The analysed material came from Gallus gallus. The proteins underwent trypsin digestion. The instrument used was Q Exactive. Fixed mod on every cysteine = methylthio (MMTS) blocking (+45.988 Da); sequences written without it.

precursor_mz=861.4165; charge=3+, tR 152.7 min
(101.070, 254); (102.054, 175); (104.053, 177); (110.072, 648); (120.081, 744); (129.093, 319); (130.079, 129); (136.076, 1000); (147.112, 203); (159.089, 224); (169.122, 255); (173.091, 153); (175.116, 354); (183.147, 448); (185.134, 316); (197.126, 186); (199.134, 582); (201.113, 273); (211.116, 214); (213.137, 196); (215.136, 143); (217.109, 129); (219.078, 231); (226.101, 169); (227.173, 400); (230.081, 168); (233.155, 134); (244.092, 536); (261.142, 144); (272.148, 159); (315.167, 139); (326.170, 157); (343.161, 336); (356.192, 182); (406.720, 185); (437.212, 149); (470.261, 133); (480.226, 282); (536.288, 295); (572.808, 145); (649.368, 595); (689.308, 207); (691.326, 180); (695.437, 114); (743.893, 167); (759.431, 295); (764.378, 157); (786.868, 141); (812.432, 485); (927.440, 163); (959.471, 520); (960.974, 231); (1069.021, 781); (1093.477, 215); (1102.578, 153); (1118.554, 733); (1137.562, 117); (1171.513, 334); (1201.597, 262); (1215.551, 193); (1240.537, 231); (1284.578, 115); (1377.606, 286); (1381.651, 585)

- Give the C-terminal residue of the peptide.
  Lysine, K.

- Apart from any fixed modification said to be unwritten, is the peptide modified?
  Yes. Modification(s): oxidation on M8.

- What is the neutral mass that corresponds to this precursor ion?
  2581.228 Da; that is (m/z − 1.00728) times 3.

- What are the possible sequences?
  * HGLEVIYM(ox)IEPIDEYCVQQLK	0.99

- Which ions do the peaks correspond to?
  101.070: imm(Q)
102.054: imm(E)
104.053: imm(M)
110.072: imm(H)
136.076: imm(Y)
147.112: y1
326.170: int. PID
356.192: int. VQQ
406.720: b7 2+
437.212: b4
536.288: b5
649.368: b6
691.326: y11 2+
764.378: y6
812.432: b7
927.440: y7
959.471: b8
1171.513: y9
1201.597: b10
1284.578: y10
1381.651: y11

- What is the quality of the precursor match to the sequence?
  m/z (calc) = 861.4162; error = +0.4 ppm.

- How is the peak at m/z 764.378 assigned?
  The annotation at m/z 764.378 is y6, which stands for the last 6 residues (CVQQLK), charge 1+.

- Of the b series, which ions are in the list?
  b4, b5, b6, b7, b8 and b10.